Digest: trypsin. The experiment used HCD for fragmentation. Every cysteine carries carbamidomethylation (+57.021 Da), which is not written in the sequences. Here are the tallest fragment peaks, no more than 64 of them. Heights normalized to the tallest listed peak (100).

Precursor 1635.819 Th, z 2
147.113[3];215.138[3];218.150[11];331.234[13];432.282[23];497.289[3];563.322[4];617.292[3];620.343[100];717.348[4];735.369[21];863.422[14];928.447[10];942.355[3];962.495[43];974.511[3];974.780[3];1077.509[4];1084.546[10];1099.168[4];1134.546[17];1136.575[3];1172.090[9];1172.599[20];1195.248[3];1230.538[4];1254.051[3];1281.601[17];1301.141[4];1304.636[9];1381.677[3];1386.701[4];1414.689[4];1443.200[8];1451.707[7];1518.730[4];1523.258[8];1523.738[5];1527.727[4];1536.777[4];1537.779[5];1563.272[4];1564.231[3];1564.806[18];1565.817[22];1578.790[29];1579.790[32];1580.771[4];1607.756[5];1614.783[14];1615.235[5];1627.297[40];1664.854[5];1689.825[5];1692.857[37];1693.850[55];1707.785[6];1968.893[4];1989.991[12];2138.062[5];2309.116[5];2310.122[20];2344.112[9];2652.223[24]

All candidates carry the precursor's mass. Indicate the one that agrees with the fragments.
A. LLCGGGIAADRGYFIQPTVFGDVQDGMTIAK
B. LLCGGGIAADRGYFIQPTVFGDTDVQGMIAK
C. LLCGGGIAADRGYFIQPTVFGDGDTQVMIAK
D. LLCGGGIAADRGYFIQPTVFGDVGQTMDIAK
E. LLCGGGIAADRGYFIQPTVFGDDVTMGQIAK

Answer: A (LLCGGGIAADRGYFIQPTVFGDVQDGMTIAK).

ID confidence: confident, 99%
Ion assignments: [(147.113, "y1"), (218.150, "y2"), (331.234, "y3"), (432.282, "y4"), (563.322, "y5"), (620.343, "y6"), (735.369, "y7"), (863.422, "y8"), (962.495, "y9"), (1077.509, "y10"), (1134.546, "y11"), (1281.601, "y12"), (1578.790, "y15"), (1172.090, "y21^2"), (928.447, "b10"), (1084.546, "b11"), (1304.636, "b13"), (1451.707, "b14"), (1564.806, "b15"), (1692.857, "b16"), (1989.991, "b19"), (2309.116, "b22"), (717.348, "y7-H2O"), (1689.825, "y16-NH3"), (1518.730, "b29-NH3^2"), (1664.854, "a16"), (1627.297, "prec-NH3^2"), (215.138, "internal-TI"), (617.292, "internal-PTVFGD"), (1172.599, "y21^2 13C"), (1565.817, "b15 13C"), (1579.790, "y15 13C"), (1693.850, "b16 13C")]